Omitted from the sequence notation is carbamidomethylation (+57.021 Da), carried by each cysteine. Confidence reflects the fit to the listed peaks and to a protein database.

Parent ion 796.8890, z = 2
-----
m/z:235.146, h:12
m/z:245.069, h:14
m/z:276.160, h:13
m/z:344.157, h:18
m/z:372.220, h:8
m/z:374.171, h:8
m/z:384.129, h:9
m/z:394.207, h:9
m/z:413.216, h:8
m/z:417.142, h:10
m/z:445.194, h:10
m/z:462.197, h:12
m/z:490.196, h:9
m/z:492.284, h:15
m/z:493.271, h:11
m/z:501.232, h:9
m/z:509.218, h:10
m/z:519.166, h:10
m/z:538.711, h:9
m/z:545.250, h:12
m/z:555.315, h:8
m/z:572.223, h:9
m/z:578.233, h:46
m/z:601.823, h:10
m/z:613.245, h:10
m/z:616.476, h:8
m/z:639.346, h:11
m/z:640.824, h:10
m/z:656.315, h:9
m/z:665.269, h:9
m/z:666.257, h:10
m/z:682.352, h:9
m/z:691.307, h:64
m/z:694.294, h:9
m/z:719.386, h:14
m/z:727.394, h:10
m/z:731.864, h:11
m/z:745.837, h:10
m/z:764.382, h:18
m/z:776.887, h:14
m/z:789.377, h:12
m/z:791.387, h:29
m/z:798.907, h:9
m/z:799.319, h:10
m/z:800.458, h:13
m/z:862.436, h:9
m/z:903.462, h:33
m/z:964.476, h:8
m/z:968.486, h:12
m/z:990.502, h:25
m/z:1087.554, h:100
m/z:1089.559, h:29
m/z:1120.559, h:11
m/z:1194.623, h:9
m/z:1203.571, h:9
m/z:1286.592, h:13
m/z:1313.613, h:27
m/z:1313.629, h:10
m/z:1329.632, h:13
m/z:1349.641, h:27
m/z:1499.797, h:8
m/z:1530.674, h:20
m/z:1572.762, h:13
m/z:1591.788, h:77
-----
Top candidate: YVENPSLVLNCER, high
Mods: only the fixed ones
Calculated monoisotopic mass: 1591.7664 Da
Error: -1.9 ppm
Matched intensity: 24%
Bonds covered: 4 of 12
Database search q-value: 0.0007
Organism: Mus musculus
Stretches of unproven order: Y1-N4, L7-L9, N10-R13
Peak identities: 235.146 a2, 374.171 b3-H2O, 578.233 y4, 903.462 y7, 990.502 y8, 1087.554 y9, 1313.613 y11-NH3

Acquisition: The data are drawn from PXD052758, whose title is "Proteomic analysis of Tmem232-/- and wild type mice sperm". Sample source (organism): Mus musculus. Experimental condition: material: sperm from caudal epididymis; time: 8 weeks old; multiplexed genotypes: Tmem232 knockout and wild type. Enzyme: trypsin. Mass spectrometer: timsTOF Pro. Fragments with a clear isotope pattern were recalculated as singly charged ions.